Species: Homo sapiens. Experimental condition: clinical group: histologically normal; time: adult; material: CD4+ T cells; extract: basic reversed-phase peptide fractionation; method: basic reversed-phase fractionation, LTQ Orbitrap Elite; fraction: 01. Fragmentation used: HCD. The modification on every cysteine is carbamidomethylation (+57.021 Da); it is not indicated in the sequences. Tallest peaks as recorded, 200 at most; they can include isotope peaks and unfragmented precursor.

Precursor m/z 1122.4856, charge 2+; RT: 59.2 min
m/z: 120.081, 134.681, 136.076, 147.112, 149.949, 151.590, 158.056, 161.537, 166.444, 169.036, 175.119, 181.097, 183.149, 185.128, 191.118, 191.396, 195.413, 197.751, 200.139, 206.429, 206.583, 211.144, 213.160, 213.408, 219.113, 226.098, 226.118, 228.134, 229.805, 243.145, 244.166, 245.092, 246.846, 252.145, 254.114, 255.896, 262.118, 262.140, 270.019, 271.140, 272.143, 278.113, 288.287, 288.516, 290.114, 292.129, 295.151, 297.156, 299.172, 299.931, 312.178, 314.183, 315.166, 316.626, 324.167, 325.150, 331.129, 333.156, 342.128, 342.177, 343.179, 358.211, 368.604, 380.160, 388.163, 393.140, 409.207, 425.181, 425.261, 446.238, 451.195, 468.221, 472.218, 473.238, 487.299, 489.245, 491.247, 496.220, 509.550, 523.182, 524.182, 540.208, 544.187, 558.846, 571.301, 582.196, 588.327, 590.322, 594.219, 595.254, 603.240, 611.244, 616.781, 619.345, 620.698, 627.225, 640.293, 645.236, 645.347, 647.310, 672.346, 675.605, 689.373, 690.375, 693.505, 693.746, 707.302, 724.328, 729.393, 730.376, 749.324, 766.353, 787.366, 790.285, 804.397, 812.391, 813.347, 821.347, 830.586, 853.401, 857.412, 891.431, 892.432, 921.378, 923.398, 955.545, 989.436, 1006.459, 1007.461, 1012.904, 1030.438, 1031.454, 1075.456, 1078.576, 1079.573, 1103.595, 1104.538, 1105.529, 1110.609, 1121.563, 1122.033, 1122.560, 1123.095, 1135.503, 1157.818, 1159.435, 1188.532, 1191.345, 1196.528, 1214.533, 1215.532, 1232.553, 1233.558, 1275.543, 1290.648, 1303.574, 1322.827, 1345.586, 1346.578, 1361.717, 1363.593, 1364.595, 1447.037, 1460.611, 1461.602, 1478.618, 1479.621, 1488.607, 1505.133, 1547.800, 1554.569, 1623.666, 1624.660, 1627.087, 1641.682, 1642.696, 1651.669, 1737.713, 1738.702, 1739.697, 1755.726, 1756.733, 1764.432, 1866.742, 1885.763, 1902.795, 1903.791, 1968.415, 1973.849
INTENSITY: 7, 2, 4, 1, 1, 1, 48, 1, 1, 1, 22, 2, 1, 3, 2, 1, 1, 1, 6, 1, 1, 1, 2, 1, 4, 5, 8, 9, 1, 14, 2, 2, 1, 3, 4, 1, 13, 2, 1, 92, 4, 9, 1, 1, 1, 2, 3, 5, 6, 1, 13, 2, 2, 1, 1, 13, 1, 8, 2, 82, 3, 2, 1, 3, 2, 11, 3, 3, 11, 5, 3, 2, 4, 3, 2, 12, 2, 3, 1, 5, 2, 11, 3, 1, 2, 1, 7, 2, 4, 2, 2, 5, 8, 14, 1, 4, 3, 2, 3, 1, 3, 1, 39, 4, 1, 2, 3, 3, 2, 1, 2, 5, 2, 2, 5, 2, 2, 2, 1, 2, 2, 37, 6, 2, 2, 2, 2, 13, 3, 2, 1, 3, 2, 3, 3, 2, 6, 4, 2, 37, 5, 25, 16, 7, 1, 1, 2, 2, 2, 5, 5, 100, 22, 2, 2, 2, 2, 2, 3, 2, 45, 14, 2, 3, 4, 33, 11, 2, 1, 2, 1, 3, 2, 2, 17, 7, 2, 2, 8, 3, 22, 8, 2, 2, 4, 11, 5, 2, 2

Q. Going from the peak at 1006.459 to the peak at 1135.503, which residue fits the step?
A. Taking the difference yields 129.044, in agreement with glutamate (E), residue mass 129.043.

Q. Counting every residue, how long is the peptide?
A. The peptide is 18 residues long.

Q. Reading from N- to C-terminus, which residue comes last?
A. R = arginine.

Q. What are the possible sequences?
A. (carb)-NIAFNYDMPEDSDTYLHR
Confidence: high, 99%
Other candidates: -

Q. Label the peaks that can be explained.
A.
120.08,imm. F
136.08,imm. Y
158.06,b1
175.12,y1
185.13,internal-IA
191.12,internal-AF-CO
219.11,internal-AF
243.15,a2
254.11,b2-NH3
262.12,internal-FN
271.14,b2
272.14,b2 13C
278.11,internal-NY
295.15,y2-NH3
312.18,y2
314.18,a3
324.17,b3-H2O
325.15,b3-NH3
333.16,internal-AFN
342.13,internal-PED
342.18,b3
343.18,b3 13C
393.14,internal-NYD
425.18,internal-FNY
425.26,y3
446.24,internal-IAFN
472.22,b4-NH3
489.25,b4
496.22,internal-AFNY
524.18,internal-NYDM
540.21,internal-FNYD
544.19,internal-PEDSD
571.30,y4-NH3
588.33,y4
616.78,y10^2
645.24,internal-PEDSDT
672.35,y5-NH3
689.37,y5
690.38,y5 13C
749.32,b6-NH3
766.35,b6
787.37,y6-NH3
804.40,y6
821.35,y13^2
891.43,y7
892.43,y7 13C
989.44,y8-NH3
1006.46,y8
1007.46,y8 13C
1135.50,y9
1214.53,y10-H2O
1215.53,y10-H2O 13C
1232.55,y10
1233.56,y10 13C
1345.59,y11-H2O
1346.58,y11-NH3
1363.59,y11
1364.60,y11 13C
1460.61,y12-H2O
1461.60,y12-NH3
1478.62,y12
1479.62,y12 13C
1623.67,y13-H2O
1624.66,y13-H2O 13C
1641.68,y13
1642.70,y13 13C
1737.71,y14-H2O
1738.70,y14-NH3
1739.70,y14-NH3 13C
1755.73,y14
1756.73,y14 13C
1885.76,y15-NH3
1902.80,y15
1903.79,y15 13C
1973.85,y16

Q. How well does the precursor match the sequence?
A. The theoretical value, m/z 1122.4867, yields a relative error of -1.0 ppm.

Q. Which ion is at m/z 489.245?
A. At m/z 489.245 the ion is b4, which denotes the first 4 residues (NIAF), charge 1+.

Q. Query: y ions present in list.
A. y1, y2, y3, y4, y5, y6, y7, y8, y9, y10, y11, y12, y13, y14, y15 and y16.

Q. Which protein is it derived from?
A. Spliceosome RNA helicase DDX39B (DDX39B, Q13838), residues 357 to 374.